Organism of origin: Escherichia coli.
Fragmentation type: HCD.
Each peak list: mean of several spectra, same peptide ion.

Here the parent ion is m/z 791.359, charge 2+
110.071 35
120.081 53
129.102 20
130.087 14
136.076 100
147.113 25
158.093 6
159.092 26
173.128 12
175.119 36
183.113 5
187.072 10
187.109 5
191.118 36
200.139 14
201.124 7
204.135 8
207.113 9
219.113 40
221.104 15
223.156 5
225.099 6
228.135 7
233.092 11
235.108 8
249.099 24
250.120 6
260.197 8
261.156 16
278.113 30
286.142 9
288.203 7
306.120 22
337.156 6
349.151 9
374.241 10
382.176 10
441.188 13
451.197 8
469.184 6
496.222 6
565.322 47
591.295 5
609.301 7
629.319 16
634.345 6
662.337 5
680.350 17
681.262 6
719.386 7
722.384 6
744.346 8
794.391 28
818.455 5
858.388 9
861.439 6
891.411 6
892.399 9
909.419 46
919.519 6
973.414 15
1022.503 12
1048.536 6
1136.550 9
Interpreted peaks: 136.076: Imm-Y | 120.081: Imm-F | 565.322: y5-CH4SO | 909.419: y8-CH4SO | 219.113: b2 | 175.119: y1 | 191.118: a2 | 110.071: Imm-H | 794.391: y7-CH4SO | 680.350: y6-CH4SO | 629.319: y5 | 973.414: y8 | 1022.503: y9-CH4SO | 382.176: b3 | 1136.550: y10-CH4SO | 349.151: int. AYN | 858.388: y7 | 744.346: y6 | 609.301: b5 | 288.203: y2 | 158.093: y1-NH3 | 496.222: b4 | 591.295: b5-H2O
Suggested sequence: FAYNIN[Deamidated]NN[Deamidated]GHM[Oxidation]LR (prob. 90%); FAYNINN[Deamidated]N[Deamidated]GHM[Oxidation]LR (prob. 10%)
The peaks do not settle the modification site.
Protein: Maltoporin (lamB, P02943)
Species: Escherichia coli
Residues the ladder does not order: F1-A2, G9-M11